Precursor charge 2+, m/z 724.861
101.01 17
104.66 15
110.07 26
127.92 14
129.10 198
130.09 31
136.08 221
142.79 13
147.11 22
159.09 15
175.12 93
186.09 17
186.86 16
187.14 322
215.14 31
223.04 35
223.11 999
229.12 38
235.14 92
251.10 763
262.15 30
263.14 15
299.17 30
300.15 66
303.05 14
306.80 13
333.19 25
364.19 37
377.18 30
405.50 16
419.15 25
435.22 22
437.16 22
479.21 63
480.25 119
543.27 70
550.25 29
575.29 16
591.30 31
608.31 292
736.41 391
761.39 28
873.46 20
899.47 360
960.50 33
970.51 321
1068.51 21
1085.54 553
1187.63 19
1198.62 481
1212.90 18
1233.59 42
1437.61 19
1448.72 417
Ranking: {"SYLDAYKQFASR": "99%"}
Chemical formula: C66H97N17O20; Calculated mass: 1447.7096 Da; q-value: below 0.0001; Residues the ladder does not order: S1-Y2
Matched peaks: 136.08 immonium Y | 175.12 y(1) | 223.11 a(2) | 229.12 int LD | 251.10 b(2) | 262.15 y(2) | 300.15 int LDA | 333.19 y(3) | 364.19 b(3) | 479.21 b(4) | 480.25 y(4) | 543.27 y(9) 2+ | 550.25 b(5) | 591.30 y(10)-NH3 2+ | 608.31 y(5) | 736.41 y(6) | 899.47 y(7) | 970.51 y(8) | 1068.51 y(9)-NH3 | 1085.54 y(9) | 1198.62 y(10) | 1448.72 precursor

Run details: Species sampled: Nitrososphaera viennensis EN76. Conditions of this sample: strain: EN76; material: cells; treatment: copper limitation (TETA chelator); time: 13 days; extract: TRIzol protein extract. The peptides result from digestion with trypsin. Instrument for these spectra: Q Exactive Plus. Peaks come from MaxQuant's processed lists, in which most multiply charged fragments are given as 1+.